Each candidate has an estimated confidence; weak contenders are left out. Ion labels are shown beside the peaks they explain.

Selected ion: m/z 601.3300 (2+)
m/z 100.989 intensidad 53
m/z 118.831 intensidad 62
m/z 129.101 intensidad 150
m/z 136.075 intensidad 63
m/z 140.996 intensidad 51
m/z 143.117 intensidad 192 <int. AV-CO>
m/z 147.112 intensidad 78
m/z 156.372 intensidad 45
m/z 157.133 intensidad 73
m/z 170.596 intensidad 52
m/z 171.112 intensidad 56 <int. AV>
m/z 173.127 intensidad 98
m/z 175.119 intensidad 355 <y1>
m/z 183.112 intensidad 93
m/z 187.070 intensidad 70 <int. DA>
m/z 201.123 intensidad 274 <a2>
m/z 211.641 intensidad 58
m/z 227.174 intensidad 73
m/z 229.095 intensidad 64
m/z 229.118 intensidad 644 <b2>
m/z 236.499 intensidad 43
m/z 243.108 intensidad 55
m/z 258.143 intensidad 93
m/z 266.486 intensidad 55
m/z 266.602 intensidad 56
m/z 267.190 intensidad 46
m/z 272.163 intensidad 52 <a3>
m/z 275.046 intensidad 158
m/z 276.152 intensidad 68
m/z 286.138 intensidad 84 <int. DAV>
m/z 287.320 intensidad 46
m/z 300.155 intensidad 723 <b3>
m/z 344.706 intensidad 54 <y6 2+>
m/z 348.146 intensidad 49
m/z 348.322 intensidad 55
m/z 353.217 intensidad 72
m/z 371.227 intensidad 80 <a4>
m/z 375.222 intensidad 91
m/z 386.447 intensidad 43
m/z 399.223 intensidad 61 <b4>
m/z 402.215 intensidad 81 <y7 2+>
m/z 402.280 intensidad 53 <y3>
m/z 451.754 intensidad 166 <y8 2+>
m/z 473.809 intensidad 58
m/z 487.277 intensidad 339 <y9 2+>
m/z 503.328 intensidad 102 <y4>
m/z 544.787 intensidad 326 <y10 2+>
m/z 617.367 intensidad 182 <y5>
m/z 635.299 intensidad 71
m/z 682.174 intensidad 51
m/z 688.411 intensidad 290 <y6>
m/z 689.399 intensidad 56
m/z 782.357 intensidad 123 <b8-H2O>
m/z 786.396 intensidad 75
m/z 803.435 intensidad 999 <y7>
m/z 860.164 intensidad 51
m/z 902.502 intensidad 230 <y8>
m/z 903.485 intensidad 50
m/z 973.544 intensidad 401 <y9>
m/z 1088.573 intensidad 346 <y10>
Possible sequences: {"IDAVDANTVKR": 0.99}
Elemental formula: C50H88N16O18; Monoisotopic mass: 1200.6463 Da; Precursor mass error: -0.7 ppm; Bond coverage: 9 of 10; Protein match: mitochondrial processing peptidase (AXG93_3873s1270, A0A176VI01); Position in protein: 445-455; Precursor neutral mass: 1200.645 Da

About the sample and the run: Species sampled: Marchantia polymorpha. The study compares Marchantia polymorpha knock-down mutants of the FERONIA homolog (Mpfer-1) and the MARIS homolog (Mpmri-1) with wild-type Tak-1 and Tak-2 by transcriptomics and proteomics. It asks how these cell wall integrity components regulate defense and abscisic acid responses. Experimental condition: run type: fraction series; material: thallus with rhizoids; pooled conditions: Tak-1, Tak-2, Mpfer-1, Mpmri-1; extract: strong cation exchange fractionation; fraction: SCX fraction 6. Digestion: trypsin. The peptide ions were fragmented by HCD; the mass spectrometer was Q Exactive Plus.